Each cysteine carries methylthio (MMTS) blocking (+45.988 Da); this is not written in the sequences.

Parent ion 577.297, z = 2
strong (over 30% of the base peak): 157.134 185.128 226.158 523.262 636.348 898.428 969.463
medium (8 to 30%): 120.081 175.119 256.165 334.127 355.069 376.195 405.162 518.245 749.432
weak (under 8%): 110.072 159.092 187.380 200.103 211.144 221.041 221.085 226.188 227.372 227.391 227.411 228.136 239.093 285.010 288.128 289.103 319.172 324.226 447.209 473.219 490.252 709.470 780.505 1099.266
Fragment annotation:
175.119 y1
319.172 y3
376.195 y4
523.262 y5
636.348 y6
749.432 y7
898.428 y8
969.463 y9
185.128 b2
256.165 b3
405.162 b4
518.245 b5
157.134 a2
490.252 a5
221.041 internal-AC
334.127 internal-IAC
447.209 internal-IACL
120.081 Imm-F
Possible peptides:
* AIACLLFGGSR | almost certain
Mods: only the fixed ones; Elemental formula: C50H84N14O13S2; Monoisotopic mass: 1152.5784 Da; Matched intensity: 80%; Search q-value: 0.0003; From protein: DNA replication licensing factor MCM5 (MCM5, P33992); Position in protein: 352-362; Species: Homo sapiens; Measured neutral mass: 1152.579 Da; Order taken from the database: A1-I2, G9-S10

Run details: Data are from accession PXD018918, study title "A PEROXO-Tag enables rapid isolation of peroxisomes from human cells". Organism: Homo sapiens. The study introduces a peroxisome-targeted 3XHA epitope tag (PEROXO-Tag) and an anti-HA immunoprecipitation workflow for rapid isolation of peroxisomes from HEK293T cells, characterised by proteomics. The sample: strain: HEK293T; material: whole-cell lysate; extract: none (whole-cell digest); pool: Control-PEROXO and HA-PEROXO cells combined, high pH fractionated. The enzyme used for digestion was trypsin. Data acquired on Q Exactive HF-X.